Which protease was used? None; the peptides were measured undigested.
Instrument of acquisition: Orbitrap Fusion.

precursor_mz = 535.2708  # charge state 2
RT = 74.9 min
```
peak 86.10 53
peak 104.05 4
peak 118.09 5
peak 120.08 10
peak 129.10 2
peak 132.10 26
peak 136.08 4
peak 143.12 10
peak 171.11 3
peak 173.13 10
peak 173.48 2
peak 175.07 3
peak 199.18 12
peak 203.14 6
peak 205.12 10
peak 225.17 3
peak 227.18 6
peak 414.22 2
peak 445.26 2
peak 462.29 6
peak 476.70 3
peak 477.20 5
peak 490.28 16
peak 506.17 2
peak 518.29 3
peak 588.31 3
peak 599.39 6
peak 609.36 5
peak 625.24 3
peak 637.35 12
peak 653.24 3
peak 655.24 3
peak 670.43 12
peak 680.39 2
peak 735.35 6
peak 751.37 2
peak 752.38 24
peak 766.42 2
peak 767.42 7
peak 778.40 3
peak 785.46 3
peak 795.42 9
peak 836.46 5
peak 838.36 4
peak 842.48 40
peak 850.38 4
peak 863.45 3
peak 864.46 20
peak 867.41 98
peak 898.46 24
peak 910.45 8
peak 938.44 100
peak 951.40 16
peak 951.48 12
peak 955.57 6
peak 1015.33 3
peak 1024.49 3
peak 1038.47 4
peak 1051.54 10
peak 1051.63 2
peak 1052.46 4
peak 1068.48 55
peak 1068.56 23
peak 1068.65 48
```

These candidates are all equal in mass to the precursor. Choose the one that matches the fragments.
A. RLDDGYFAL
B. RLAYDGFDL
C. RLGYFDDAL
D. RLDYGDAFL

Candidate C: RLGYFDDAL.

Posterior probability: 0.90
Close rivals: FRLYGDDAL (confidence 0.05)
Fragment annotation, assuming the first:
* 132.10 = y(1)
* 203.14 = y(2)
* 490.28 = b(4)
* 637.35 = b(5)
* 752.38 = b(6)
* 867.41 = b(7)
* 938.44 = b(8)
* 735.35 = b(6)-NH3
* 850.38 = b(7)-NH3
* 462.29 = a(4)
* 609.36 = a(5)
* 910.45 = a(8)
* 143.12 = LG-CO internal
* 171.11 = LG internal
* 86.10 = imm L/I
* 120.08 = imm F
* 136.08 = imm Y
Looks chimeric with: LLGDAPRLTL [z=2] - b(2) 227.18, y(5) 599.39, y(6) 670.43, y(7) 785.46, y(8) 842.48, y(9) 955.57